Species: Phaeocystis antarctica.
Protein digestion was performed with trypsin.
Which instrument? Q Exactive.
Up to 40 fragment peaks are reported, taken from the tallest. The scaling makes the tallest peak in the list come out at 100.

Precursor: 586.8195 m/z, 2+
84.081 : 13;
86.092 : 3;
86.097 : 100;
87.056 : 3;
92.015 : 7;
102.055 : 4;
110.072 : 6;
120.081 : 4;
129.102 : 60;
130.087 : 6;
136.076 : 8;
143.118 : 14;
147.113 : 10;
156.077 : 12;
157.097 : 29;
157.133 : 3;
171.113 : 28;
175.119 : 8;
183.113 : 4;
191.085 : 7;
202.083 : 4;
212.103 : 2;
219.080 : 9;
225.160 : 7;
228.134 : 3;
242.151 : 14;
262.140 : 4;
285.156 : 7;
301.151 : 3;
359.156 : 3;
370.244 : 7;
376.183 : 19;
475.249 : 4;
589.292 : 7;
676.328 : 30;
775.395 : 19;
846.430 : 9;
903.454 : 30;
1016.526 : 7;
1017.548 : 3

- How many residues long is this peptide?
  Length: 12 residues.

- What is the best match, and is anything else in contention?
  1) GVLGAVSNVNDK | 0.99

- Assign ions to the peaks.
  147.113  y(1)
262.140  y(2)
376.183  y(3)
475.249  y(4)
589.292  y(5)
676.328  y(6)
775.395  y(7)
846.430  y(8)
903.454  y(9)
157.097  b(2)
130.087  y(1)-17
359.156  y(3)-17
129.102  a(2)
143.118  internal-LG-28
171.113  internal-LG
202.083  internal-SN
228.134  internal-GAV
242.151  internal-LGA
301.151  internal-VSN
84.081  imm. K-17
86.097  imm. L/I
87.056  imm. N

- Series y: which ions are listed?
  y1, y2, y3, y4, y5, y6, y7, y8 and y9.

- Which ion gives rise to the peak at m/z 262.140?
  The ion observed at m/z 262.140 is y(2). It represents the last 2 residues (DK), charge 1+.